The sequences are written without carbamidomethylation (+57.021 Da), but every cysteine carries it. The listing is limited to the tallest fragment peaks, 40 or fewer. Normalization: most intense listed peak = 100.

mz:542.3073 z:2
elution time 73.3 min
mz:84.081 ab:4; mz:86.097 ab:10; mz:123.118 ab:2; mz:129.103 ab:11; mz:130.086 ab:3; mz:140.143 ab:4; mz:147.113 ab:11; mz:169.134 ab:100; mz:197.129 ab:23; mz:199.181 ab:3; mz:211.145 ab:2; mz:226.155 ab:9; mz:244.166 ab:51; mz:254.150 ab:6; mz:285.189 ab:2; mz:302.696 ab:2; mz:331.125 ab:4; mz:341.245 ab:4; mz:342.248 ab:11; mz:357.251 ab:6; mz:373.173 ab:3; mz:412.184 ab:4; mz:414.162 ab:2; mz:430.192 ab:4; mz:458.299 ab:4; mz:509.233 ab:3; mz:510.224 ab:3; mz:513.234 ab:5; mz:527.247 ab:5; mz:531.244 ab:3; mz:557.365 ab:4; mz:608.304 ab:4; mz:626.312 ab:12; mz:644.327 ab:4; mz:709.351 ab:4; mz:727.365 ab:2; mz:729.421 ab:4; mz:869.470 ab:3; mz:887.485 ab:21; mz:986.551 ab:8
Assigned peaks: {"K-NH3 immonium": 84.081, "L/I immonium": 86.097, "y1-H2O": 129.103, "y1-NH3": 130.086, "y1": 147.113, "a2": 169.134, "b2": 197.129, "internal LP": 211.145, "a3": 226.155, "y2": 244.166, "b3": 254.150, "internal GTGD": 331.125, "y3": 357.251, "internal TGDV": 373.173, "y4": 458.299, "b6-H2O": 509.233, "b6": 527.247, "y5": 557.365, "b7-H2O": 608.304, "b7": 626.312, "b8-H2O": 709.351, "b8": 727.365, "y7": 729.421, "y9-H2O": 869.470, "y9": 887.485, "y10": 986.551}
Matches:
1) PVGTGDVTLPK (secure, 99%)
Molecular formula: C48H82N12O16 | Precursor error: +2.6 ppm | Bond coverage: 9 of 10 | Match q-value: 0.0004 | From protein: Chromatin target of PRMT1 protein C-terminal domain-containing protein (aly-1, Q17561) | Residues: 110-120 | Organism: Caenorhabditis elegans | Measured neutral mass: 1082.600 Da

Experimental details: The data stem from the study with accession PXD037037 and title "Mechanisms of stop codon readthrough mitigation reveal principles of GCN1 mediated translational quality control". Species in the dataset: Caenorhabditis elegans and Homo sapiens. The digesting enzyme was trypsin. Mass spectrometer: Q Exactive HF. Fragmentation method: HCD.